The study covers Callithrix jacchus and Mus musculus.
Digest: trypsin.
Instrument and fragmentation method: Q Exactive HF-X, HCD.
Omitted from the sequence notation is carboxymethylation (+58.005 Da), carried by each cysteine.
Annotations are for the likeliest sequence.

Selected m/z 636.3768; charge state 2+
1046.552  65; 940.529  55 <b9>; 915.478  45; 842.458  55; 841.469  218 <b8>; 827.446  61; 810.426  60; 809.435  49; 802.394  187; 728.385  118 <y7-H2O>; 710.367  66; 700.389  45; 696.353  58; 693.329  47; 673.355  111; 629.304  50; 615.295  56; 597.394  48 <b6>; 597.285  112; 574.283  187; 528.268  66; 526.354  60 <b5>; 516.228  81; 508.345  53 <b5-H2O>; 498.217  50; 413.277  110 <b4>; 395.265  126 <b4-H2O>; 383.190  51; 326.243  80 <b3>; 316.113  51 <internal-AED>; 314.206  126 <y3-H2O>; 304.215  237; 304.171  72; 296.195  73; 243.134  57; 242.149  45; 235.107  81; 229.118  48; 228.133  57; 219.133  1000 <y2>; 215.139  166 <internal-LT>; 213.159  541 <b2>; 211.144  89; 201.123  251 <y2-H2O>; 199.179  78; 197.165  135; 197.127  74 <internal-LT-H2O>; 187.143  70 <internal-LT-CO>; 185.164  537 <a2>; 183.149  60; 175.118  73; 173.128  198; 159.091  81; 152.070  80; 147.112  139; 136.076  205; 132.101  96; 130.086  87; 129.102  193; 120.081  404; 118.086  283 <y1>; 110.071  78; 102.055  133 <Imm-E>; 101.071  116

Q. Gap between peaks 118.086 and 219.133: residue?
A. Gap of 101.047 observed, consistent with residue mass 101.048 for threonine (T).

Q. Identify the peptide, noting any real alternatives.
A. VLLSLAEDVLTV - 99%

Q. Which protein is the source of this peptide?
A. Alpha-1-syntrophin (SNTA1, U3EU55, Callithrix jacchus), residues 31 to 42.

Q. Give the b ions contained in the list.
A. b2, b3, b4, b5, b6, b8 and b9.

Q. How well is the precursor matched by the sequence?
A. The calculated m/z is 636.3765, so the error is +0.5 ppm.